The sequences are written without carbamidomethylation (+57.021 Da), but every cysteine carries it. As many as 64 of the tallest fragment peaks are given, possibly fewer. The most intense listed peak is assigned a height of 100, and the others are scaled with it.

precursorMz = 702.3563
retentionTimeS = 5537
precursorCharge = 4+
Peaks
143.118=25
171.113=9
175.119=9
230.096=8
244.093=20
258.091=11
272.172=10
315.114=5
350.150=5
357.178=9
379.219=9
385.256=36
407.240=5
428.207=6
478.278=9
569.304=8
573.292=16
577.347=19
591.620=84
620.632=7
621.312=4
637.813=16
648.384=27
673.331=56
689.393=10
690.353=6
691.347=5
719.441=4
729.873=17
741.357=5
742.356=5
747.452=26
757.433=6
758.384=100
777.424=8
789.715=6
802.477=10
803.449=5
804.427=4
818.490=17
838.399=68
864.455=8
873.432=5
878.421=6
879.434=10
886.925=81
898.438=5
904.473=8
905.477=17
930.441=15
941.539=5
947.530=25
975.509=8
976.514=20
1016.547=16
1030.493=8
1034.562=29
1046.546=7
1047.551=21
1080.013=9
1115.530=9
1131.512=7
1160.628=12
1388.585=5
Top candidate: AVGVLHAVAESPCGLAELCDRTDLPR
Estimated confidence: 99%
Monoisotopic mass: 2805.3902 Da
Bonds covered: 18 of 25
Species: Mycobacterium tuberculosis
Observed mass: 2805.396 Da
Marked peaks:
- y13^2+, 758.384
- y15^3+, 591.620
- y15^2+, 886.925
- y14^2+, 838.399
- y11^2+, 673.331
- y3, 385.256
- b11, 1034.562
- b7, 648.384
- b8, 747.452
- a2, 143.118
- b10, 947.530
- b6, 577.347
- y12^2+, 729.873
- b9, 818.490
- y9^2+, 573.292
- b11-18, 1016.547
- y10^2+, 637.813
- y16^2+, 930.441
- int(PC), 258.091
- y24^3+, 879.434
- y2, 272.172
- y6^2+, 379.219
- y20^2+, 1115.530
- y1, 175.119
- y19^2+, 1080.013
- b2, 171.113
- int(PC-28), 230.096
- y16^3+, 620.632
- y6, 757.433
- y15-17^2+, 878.421
- y21^3+, 789.715
- int(GVLH), 407.240
- int(PCG), 315.114
Another precursor seems to contribute: DQLAATIDSLAER (2+), giving b2 244.093, b3 357.178, y8 904.473, y9 975.509, y10 1046.546

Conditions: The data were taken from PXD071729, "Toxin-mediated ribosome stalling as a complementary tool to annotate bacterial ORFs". Sampled organism(s): Mycobacterium tuberculosis H37Rv. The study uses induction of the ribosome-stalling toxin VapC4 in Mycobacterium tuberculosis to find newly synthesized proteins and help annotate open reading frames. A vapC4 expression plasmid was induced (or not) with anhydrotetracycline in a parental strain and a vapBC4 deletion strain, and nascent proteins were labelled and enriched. Digested with trypsin. The mass spectrometer used for acquisition was Orbitrap Eclipse.